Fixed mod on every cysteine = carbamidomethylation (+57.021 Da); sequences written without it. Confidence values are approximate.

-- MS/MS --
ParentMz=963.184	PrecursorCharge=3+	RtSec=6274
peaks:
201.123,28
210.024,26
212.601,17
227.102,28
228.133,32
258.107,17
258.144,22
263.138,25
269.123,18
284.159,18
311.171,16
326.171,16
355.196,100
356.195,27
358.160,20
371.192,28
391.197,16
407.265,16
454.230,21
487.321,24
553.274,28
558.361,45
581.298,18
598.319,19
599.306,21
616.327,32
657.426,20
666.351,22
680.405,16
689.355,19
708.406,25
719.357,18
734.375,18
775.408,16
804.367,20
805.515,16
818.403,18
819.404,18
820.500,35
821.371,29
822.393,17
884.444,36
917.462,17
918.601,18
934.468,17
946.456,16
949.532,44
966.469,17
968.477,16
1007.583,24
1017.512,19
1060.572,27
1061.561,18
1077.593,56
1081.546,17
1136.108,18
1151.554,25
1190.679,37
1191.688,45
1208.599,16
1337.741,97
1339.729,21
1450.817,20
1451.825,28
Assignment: ISTSLNPGNPVNNQIFLQEYVANLLK selected as M+1 (fairly high)
PTMs: none
Molecular formula: C130H208N34O40
Monoisotopic mass: 2885.5287 Da
Share of listed intensity explained: 46%
Protein: Exportin-1 (XPO1, O14980)
Precursor neutral mass: 2886.530 Da (M+1 peak)
Order not shown by the fragments: I1-S2, T3-N6, P7-N9, P10-Q14, E19-Y20, N23-K26
Assigned peaks: b2 (201.12), int(NPG) (269.12), b3-H2O (284.16), int(NPV) (311.17), int(NQI) (356.20), b4-H2O (371.19), y4 (487.32), int(PVNNQ) (553.27), y5 (558.36), b6-H2O (598.32), b6-NH3 (599.31), b6 (616.33), y6 (657.43), int(PVNNQI) (666.35), b9 (884.44), y8 (949.53), y9-NH3 (1060.57), y9 (1077.59), y20²⁺ (1136.11), y10 (1190.68), y10 isotope (1191.69), y11 (1337.74), y12 (1450.82), y12 isotope (1451.83)

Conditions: In terms of species, the sample is from Homo sapiens. Sample details: material: lung tissue; clinical group: lung adenocarcinoma tumor; method: nanoLC-MS/MS, Q Exactive Plus, data-dependent, label-free. Protein digestion was performed with trypsin. Precursor fragmentation: HCD.